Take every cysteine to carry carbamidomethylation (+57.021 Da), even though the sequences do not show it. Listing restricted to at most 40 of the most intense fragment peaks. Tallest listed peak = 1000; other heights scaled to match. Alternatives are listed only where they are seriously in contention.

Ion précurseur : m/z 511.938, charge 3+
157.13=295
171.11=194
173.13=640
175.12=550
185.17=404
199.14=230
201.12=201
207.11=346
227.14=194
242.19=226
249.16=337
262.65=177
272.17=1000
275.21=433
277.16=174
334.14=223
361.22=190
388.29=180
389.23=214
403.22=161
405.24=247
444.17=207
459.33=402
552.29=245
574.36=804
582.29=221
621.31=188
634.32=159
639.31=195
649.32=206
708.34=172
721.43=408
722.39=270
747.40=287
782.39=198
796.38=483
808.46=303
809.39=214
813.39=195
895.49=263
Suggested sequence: KM[Oxidation]LYSSSFDALKK
Confidence: high
Other possibilities: none in contention
Formula: C69H112N16O21S | Monoisotopic mass: 1532.7909 Da | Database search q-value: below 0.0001 | Protein: Actin-depolymerizing factor 1 (100101180, Q1HPP5) | Residues: 104-116 | Species: Bombyx mori | Neutral mass: 1532.792 Da | Order taken from the database: K1-L3
Peak annotations:
y2	275.21
int(FDA)	334.14
y6 2+	361.22
y3	388.29
b3	389.23
y4	459.33
b4	552.29
y5	574.36
b5-H2O	621.31
b5	639.31
b6-H2O	708.34
y6	721.43
y7	808.46
b7	813.39
y8	895.49

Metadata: The origin of the sample is Bombyx mori. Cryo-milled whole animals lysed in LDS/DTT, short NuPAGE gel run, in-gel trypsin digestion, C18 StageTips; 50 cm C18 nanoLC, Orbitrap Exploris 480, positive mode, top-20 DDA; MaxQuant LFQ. Sample details: material: whole animal; time: pupa, day 3 post-pupation; stage: pupa. Proteins were subjected to digestion with trypsin. MS2 spectra: HCD, acquired on Orbitrap Exploris 480.